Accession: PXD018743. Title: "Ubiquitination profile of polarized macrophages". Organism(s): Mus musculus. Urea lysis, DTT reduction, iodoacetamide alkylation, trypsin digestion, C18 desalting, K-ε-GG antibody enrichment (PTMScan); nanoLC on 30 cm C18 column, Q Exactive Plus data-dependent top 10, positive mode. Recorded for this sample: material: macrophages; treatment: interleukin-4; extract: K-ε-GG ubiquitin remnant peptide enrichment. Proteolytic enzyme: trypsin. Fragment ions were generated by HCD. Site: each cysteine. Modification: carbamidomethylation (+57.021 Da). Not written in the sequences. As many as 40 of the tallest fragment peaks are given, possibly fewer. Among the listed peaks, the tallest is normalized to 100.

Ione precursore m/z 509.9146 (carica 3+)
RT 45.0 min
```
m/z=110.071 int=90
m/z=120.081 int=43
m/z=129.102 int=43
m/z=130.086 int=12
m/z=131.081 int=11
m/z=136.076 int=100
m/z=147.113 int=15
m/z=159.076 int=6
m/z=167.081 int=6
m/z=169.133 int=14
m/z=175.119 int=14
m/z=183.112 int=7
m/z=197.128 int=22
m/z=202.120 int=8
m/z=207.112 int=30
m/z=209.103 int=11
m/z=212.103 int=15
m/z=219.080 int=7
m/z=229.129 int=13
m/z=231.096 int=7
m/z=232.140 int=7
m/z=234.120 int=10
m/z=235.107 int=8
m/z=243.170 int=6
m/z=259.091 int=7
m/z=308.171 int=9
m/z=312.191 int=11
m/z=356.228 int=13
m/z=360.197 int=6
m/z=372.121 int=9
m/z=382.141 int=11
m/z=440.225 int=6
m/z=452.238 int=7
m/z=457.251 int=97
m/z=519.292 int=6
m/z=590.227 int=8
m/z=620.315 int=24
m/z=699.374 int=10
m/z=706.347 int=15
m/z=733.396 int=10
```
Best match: EEMYK(+114.04)LYPNAR
Assignment confidence: confident
Mods: a diglycine remnant of ubiquitin on K5 | Molecular formula: C67H102N18O21S | Monoisotopic mass: 1526.7188 Da | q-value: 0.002 | Protein match: Maspardin (Spg21, Q9CQC8) | Location: 236-246
Peak labels: y1 +R 175.119 | y3 +NA 360.197 | y4 +P 457.251 | y4(2+) 229.129 | y5 +Y 620.315 | y6 +L 733.396 | b2 +EE 259.091 | y4-NH3 440.225 | b3-H2O 372.121 | a2 231.096 | int. YK(+114.04)L 519.292 | imm. Y 136.076